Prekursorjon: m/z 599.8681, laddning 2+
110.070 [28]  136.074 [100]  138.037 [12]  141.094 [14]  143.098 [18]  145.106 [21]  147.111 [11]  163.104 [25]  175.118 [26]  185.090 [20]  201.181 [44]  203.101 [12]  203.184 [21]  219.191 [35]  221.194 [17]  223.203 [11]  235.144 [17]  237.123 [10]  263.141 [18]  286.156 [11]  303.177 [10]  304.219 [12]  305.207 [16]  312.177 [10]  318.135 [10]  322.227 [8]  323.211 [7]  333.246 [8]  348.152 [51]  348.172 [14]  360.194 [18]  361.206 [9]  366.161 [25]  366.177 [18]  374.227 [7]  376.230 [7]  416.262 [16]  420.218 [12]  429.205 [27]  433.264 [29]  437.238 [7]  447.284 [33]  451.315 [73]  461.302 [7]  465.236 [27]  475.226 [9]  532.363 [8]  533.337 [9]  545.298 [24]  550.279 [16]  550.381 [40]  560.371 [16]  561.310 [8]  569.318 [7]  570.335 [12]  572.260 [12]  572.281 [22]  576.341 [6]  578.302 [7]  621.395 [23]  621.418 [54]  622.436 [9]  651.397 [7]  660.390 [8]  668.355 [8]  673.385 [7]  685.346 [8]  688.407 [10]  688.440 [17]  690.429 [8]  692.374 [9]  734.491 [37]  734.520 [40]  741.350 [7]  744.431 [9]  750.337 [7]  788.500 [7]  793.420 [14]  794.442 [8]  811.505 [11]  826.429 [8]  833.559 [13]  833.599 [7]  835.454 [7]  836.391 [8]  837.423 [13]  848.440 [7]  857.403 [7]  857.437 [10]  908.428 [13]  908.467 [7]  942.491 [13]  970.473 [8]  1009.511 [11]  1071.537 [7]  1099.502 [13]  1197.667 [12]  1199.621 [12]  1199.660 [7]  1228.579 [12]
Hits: {"TTYVIAVK(itraq8)": "very high, 99%"}
Calculated monoisotopic mass: 1197.7276 Da
Share of listed intensity explained: 28%
Backbone bonds with an ion: 6 of 7
Neutral mass: 1197.722 Da
Marked peaks:
451.32: y_1 +K(itraq8)
550.38: y_2 +V
621.42: y_3 +A
734.49: y_4 +I
833.56: y_5 +V
203.10: b_2 +TT
366.16: b_3 +Y
465.24: b_4 +V
185.09: b_2-H2O
348.15: b_3-H2O
437.24: a_4
136.07: Imm-Y

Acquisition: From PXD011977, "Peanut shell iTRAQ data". Derived from Arachis hypogaea. Proteins were digested with trypsin. Instrument used: TripleTOF 5600.